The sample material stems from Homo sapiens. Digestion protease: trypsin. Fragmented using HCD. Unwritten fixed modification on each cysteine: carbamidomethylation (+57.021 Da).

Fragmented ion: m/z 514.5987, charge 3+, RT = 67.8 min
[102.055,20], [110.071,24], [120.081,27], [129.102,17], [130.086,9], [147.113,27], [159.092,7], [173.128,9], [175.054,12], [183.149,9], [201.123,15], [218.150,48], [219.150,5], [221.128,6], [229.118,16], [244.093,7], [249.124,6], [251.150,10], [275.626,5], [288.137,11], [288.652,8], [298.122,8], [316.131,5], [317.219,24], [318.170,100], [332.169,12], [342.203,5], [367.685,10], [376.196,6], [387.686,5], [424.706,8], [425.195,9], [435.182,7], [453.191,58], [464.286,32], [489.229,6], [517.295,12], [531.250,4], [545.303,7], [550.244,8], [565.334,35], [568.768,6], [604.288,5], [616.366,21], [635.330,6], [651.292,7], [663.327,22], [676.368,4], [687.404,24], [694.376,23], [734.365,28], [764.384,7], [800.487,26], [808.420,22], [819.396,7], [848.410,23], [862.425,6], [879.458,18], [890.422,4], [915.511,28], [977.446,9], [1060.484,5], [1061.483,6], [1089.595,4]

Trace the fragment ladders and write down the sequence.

Since the precursor at m/z 514.5987 has charge 3+, its neutral mass is 1540.774 Da.

Starting from water plus a proton (19.018), the y series reads from the C-terminus:
y1 147.113: +128.095 = K
y2 218.150: +71.037 = A
y3 317.219: +99.069 = V
y4 464.286: +147.067 = F
y5 565.334: +101.048 = T
y6 694.376: +129.042 = E
y7 808.420: +114.044 = N
y8 879.458: +71.038 = A
y10 1089.595: +210.137 = a gap that may be L/I + P (this step gives no order)
End of the y ladder to MH+: 452.19 = residues not identified by this step

b ladder, starting at 1.007 for a proton, read from the N-terminus:
b2 316.131: +315.124 = a gap that may be E + W (this step gives no order)
b3 453.191: +137.060 = H
b4 550.244: +97.053 = P
b5 663.327: +113.083 = L/I
b6 734.365: +71.038 = A
b7 848.410: +114.045 = N
b8 977.446: +129.036 = E

These singly charged ions give only part of the sequence: <gap 315.124>HPLANETFVAK. Each L may be isoleucine.

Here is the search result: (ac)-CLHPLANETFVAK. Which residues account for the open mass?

Gap 315.124 -> (ac)-C(cam)L (315.125)
Peptide mass: 1540.771 Da (calculated).

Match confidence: secure
Labelled peaks:
147.113  y1
218.150  y2
317.219  y3
464.286  y4
565.334  y5
694.376  y6
808.420  y7
879.458  y8
1089.595  y10
545.303  y10 2+
316.131  b2
453.191  b3
550.244  b4
275.626  b4 2+
663.327  b5
332.169  b5 2+
734.365  b6
367.685  b6 2+
848.410  b7
424.706  b7 2+
977.446  b8
489.229  b8 2+
129.102  y1-H2O
130.086  y1-NH3
201.123  y2-NH3
676.368  y6-H2O
862.425  y8-NH3
298.122  b2-H2O
435.182  b3-H2O
1060.484  b9-H2O
175.054  a1
288.137  a2
425.195  a3
635.330  a5
221.128  internal TF-CO
244.093  internal NE
249.124  internal TF
251.150  internal LH
102.055  imm E
110.071  imm H
120.081  imm F
219.150  y2 isotope
1061.483  b9-H2O isotope